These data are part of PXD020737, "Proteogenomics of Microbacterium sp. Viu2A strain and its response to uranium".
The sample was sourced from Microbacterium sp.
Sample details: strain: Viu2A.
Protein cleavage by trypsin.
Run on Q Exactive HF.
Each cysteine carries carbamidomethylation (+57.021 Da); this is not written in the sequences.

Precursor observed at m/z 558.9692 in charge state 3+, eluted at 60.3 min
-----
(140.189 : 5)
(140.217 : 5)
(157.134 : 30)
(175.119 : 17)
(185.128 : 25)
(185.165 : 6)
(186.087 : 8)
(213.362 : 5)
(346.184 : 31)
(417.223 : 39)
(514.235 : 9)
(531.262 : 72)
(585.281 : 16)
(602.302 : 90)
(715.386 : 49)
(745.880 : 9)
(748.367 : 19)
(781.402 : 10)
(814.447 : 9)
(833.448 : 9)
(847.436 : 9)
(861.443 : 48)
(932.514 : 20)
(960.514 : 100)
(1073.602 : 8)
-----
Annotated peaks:
a2+	157.13
y1+	175.12
b2+	185.13
AN internal	186.09
y3+	346.18
y4+	417.22
y5-NH3+	514.24
y5+	531.26
y6-NH3+	585.28
y6+	602.30
y7+	715.39
y13++	745.88
b6+	748.37
y14++	781.40
y8+	814.45
a7+	833.45
b7+	861.44
a8+	932.51
b8+	960.51
b9+	1073.60
Matches:
1. LAEDRYLVIANAGNR: 0.99
PTMs: none
Elemental formula: C72H119N23O23
Precursor error: +0.5 ppm
Backbone bonds with an ion: 10 of 14
Precursor neutral mass: 1673.886 Da
Stretches of unproven order: E3-Y6, G13-N14